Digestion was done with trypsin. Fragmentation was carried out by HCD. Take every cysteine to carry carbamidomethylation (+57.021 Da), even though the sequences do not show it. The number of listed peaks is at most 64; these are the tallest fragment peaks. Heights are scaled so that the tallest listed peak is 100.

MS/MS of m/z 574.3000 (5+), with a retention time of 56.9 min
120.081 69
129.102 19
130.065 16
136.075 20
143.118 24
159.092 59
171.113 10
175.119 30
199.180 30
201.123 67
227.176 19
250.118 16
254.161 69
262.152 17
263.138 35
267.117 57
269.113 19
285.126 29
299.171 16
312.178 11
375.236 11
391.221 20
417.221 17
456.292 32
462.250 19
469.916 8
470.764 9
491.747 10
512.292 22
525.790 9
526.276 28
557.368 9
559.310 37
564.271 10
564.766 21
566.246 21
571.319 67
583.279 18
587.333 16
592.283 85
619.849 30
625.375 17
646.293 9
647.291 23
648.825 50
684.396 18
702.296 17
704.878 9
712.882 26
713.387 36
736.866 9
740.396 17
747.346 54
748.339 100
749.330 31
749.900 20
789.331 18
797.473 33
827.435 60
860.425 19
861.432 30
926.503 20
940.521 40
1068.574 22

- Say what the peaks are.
  y1 175.119
y2 262.152
y3 375.236
y4 512.292
y5 625.375
y6 740.396
y7 827.435
y8 940.521
y8++ 470.764
y9 1068.574
y11++ 619.849
y12++ 712.882
b2 254.161
b3 391.221
b5 559.310
b7 713.387
b10++ 491.747
b12++ 592.283
b13++ 648.825
y8-NH3++ 462.250
y9-H2O++ 525.790
y9-NH3++ 526.276
b12-H2O++ 583.279
int. GL-CO 143.118
int. GL 171.113
int. IS 201.123
int. GLQ 299.171
imm(F) 120.081
imm(W) 159.092

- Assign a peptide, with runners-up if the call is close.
  RPHPAPGPGDSNIFWGLQISDIHLSR - 99%

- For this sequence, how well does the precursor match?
  m/z (calc) = 574.2998; error = +0.3 ppm.